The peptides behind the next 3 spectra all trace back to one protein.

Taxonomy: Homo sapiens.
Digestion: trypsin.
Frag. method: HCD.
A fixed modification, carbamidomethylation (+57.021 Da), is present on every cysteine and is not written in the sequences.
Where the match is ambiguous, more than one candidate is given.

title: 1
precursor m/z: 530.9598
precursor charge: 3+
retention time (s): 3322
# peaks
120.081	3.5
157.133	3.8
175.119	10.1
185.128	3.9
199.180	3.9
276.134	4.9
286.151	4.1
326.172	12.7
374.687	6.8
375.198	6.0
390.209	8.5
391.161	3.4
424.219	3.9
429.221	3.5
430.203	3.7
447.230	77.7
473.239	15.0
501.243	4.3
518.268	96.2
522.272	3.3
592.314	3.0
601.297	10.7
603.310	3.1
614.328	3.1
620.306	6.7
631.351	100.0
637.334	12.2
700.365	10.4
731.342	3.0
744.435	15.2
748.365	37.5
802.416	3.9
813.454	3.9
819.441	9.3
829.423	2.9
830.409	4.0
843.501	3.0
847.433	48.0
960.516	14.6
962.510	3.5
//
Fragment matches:
631.351 y6
518.268 y5
447.230 y4
847.433 b7
748.365 b6
744.435 y7
473.239 b4
960.516 b8
326.172 int PLD
601.297 int PLDFQ
700.365 int PLDFQV
175.119 y1
819.441 a7
390.209 y3
620.306 b5
276.134 int FQ
501.243 y5-17
286.151 y2-17
830.409 b7-17
185.128 int LA
157.133 int LA-28
430.203 y4-17
120.081 immonium F
429.221 y4-18
391.161 int DFQ
614.328 y6-17
592.314 a5
843.501 y8
731.342 b6-17
829.423 b7-18
First choice: FPLDFQVILAGSQR, 0.98

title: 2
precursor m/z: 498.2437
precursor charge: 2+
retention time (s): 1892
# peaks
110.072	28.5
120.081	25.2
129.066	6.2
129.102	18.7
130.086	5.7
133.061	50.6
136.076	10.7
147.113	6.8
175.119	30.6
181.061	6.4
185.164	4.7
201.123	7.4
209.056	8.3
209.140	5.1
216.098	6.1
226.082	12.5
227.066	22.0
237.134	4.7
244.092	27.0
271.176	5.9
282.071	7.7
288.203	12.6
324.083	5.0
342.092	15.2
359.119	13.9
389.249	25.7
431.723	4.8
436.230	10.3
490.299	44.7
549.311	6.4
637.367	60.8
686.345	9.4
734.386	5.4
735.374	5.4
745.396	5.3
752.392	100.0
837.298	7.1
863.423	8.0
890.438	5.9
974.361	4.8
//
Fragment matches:
752.392 y6
637.367 y5
490.299 y4
175.119 y1
244.092 b2
389.249 y3
120.081 immonium F
227.066 b2-17
342.092 b3-17
359.119 b3
288.203 y2
226.082 b2-18
863.423 y7-17
216.098 a2
271.176 y2-17
734.386 y6-18
431.723 y7-18^2
First choice: DQDFTTLR, 0.99

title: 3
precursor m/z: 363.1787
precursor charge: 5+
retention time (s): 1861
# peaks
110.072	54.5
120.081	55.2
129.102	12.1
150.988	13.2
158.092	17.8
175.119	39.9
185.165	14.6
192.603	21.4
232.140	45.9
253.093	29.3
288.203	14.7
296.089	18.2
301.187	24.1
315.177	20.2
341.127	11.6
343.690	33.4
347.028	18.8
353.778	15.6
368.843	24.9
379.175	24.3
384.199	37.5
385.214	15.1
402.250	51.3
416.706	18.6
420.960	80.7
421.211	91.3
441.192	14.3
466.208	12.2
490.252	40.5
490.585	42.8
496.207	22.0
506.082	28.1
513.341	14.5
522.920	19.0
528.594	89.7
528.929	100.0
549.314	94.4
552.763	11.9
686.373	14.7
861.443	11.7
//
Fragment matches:
528.929 y13^3 iso1
549.314 y4
528.594 y13^3
120.081 immonium F
110.072 immonium H
402.250 y3
490.585 y12^3 iso1
490.252 y12^3
175.119 y1
343.690 y5^2
158.092 y1-17
686.373 y5
288.203 y2
First choice: MPDSDRHLSSHFNLR, 0.99

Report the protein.
Calpain-13 (CAPN13, Q6MZZ7).

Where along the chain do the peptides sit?
DQDFTTLR (18-25), FPLDFQVILAGSQR (404-417), MPDSDRHLSSHFNLR (477-491).

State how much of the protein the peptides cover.
They cover 6% of the protein, 37 of its 669 residues.